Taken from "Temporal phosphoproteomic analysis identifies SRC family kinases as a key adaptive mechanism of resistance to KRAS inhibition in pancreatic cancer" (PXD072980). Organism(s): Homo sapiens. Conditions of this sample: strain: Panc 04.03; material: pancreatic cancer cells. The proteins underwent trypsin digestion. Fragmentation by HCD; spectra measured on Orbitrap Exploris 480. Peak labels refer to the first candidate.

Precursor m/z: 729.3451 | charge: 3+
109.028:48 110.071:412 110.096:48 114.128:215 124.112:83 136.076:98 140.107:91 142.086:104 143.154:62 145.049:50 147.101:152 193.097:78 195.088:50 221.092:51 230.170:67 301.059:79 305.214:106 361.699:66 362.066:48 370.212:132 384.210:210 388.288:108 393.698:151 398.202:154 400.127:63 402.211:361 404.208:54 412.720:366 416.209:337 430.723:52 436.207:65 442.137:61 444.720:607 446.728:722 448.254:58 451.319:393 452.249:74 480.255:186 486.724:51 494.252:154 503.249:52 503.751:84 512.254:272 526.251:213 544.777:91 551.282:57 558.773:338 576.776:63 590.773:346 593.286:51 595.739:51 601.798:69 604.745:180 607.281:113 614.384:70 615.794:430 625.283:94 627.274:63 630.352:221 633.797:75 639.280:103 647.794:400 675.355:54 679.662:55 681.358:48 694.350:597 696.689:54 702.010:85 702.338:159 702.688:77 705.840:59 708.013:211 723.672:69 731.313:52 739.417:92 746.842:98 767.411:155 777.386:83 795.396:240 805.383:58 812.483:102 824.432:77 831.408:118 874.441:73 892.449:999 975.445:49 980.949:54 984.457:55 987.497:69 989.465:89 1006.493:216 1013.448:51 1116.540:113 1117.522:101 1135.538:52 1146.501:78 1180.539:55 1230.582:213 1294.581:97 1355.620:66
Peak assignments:
  451.32 y_1
  795.40 y_3
  398.20 y_3++
  892.45 y_4
  446.73 y_4++
  1006.49 y_5
  503.75 y_5++
  1135.54 y_6
  1355.62 y_8
  452.25 b_1
  694.35 b_3
  831.41 b_4
  416.21 b_4++
  444.72 b_5++
  526.25 b_6++
  1180.54 b_7
  590.77 b_7++
  1294.58 b_8
  647.79 b_8++
  746.84 b_10++
  777.39 y_3-H2O
  874.44 y_4-H2O
  989.47 y_5-NH3
  1117.52 y_6-H2O
  630.35 b_3-CH4SO
  767.41 b_4-CH4SO
  824.43 b_5-CH4SO
  436.21 b_5-NH3++
  987.50 b_6-CH4SO
  1116.54 b_7-CH4SO
  1230.58 b_8-CH4SO
  639.28 b_8-NH3++
  696.69 precursor-H3PO4+++
  708.01 precursor-CH4SO+++
  723.67 precursor-NH3+++
  193.10 GY-CO internal
  195.09 HG internal
  221.09 GY internal
  442.14 PTY(ph) internal
  110.07 immonium H
  136.08 immonium Y
  305.21 cleaved tag
Sequence: (tmtpro)-M(ox)QNHGYENPTY(ph)K(tmtpro)
P(correct): 99%
Lower-ranked matches: none
Modified residues: a TMTpro tag on the N-terminus, oxidation on M1, phosphorylation on Y11 and a TMTpro tag on K12; Formula: C80[13C]14H143N20[15N]4O31PS; Monoisotopic mass: 2185.0161 Da; Share of listed intensity explained: 57%; Bond coverage: 10 of 11; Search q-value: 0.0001; Measured neutral mass: 2185.013 Da; Order not fixed by the main ion series: Q2-N3